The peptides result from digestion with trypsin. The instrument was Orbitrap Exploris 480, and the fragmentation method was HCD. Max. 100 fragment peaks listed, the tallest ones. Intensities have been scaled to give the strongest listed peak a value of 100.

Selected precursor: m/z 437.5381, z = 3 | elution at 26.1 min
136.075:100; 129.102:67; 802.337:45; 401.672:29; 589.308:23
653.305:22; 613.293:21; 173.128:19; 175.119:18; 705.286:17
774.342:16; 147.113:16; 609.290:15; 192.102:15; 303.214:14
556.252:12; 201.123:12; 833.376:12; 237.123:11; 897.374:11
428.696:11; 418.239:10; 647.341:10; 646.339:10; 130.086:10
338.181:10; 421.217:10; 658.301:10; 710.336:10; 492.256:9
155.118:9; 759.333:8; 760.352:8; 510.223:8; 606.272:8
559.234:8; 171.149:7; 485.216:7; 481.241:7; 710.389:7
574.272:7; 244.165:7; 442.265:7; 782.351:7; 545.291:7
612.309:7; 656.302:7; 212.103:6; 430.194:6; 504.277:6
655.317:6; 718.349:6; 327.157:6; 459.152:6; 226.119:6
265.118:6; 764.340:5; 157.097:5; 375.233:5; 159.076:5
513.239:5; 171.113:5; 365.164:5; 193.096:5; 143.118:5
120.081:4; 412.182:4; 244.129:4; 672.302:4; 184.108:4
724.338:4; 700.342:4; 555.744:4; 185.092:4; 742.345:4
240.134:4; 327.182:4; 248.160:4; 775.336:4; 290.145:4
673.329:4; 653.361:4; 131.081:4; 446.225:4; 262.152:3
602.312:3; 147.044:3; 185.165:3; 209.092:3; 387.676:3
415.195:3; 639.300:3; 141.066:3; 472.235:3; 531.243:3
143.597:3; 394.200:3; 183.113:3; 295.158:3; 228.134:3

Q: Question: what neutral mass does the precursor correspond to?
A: The calculation (m/z − 1.00728) × 3 returns 1309.592 Da.

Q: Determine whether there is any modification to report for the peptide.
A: Yes: oxidation on M9.

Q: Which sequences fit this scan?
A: VGEKDEPAM(+15.99)YR (confidence 0.99)

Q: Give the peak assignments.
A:
mz,ion
129.102,a2
136.075,imm Y
157.097,b2
175.119,y1
295.158,y5-CH4SO^2
327.157,y5^2
338.181,y2
421.217,y3-CH4SO
430.194,internal-GEKD
481.241,y8-CH4SO^2
485.216,y3
492.256,y4-CH4SO
513.239,y8^2
556.252,y4
574.272,y10-CH4SO^2
589.308,y5-CH4SO
606.272,y10^2
653.305,y5
658.301,b6
718.349,y6-CH4SO
764.340,y6-H2O
782.351,y6
833.376,y7-CH4SO
897.374,y7

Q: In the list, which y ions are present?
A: y1, y2, y3, y4, y5, y6, y7, y8 and y10.

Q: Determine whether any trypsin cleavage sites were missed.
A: 1, on the C-terminal side of K4.